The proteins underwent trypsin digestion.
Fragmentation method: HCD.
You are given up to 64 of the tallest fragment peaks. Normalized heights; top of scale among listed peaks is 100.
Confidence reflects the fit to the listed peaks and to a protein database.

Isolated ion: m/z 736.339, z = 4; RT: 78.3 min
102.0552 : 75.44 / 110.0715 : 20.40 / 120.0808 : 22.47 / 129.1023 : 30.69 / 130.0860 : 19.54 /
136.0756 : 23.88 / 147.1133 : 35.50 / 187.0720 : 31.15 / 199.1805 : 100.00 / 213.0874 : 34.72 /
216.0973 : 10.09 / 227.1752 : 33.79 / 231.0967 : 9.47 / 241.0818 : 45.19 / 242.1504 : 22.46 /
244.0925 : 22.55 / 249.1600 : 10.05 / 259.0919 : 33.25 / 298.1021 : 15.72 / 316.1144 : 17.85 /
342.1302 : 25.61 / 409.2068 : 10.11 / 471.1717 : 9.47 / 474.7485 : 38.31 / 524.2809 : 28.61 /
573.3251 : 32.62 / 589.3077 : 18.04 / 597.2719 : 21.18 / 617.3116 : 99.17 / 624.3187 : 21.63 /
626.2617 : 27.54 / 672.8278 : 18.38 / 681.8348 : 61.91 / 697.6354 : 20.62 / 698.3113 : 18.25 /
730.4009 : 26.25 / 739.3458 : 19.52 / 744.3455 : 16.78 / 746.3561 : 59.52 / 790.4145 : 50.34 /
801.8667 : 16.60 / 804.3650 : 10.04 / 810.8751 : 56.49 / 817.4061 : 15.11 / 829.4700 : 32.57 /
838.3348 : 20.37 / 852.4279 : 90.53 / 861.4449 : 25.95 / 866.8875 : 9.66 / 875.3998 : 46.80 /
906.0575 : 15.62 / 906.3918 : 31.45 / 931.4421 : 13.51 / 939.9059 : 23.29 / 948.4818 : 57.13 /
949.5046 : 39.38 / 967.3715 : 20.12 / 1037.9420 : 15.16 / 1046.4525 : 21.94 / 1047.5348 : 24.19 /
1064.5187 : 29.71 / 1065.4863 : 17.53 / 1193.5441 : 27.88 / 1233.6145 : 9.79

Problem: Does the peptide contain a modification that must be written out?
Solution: No, none.

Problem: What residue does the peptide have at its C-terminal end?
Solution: Lysine (K)

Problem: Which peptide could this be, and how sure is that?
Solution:
  LLMEHLDPDEEEEEGEVSASTNARNK (0.99)

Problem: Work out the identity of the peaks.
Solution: 102.06 Imm-E, 110.07 Imm-H, 129.10 y1-H2O, 130.09 y1-NH3, 147.11 y1, 187.07 EG internal, 199.18 a2, 213.09 DP internal, 216.10 TN internal, 227.18 b2, 231.10 EE-CO internal, 241.08 EE-H2O internal, 259.09 EE internal, 298.10 EEG-H2O internal, 316.11 EEG internal, 342.13 PDE internal, 471.17 PDEE internal, 474.75 y9++, 524.28 y10++, 597.27 b10++, 617.31 y12++, 624.32 b5, 672.83 y13-H2O++, 681.83 y13++, 697.64 y19+++, 746.36 y14++, 790.41 y7, 801.87 y15-H2O++, 810.88 y15++, 852.43 b7, 861.44 y8, 866.89 y16-NH3++, 875.40 y16++, 906.06 y24+++, 906.39 y24+++ iso1, 931.44 y9-NH3, 939.91 y17++, 948.48 y9, 1047.53 y10, 1064.52 b9, 1193.54 b10, 1233.61 y12

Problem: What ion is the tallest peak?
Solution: m/z 199.1805: a2, the first 2 residues (LL), charge 1+, minus CO.

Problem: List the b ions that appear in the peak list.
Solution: b2, b5, b7, b9 and b10.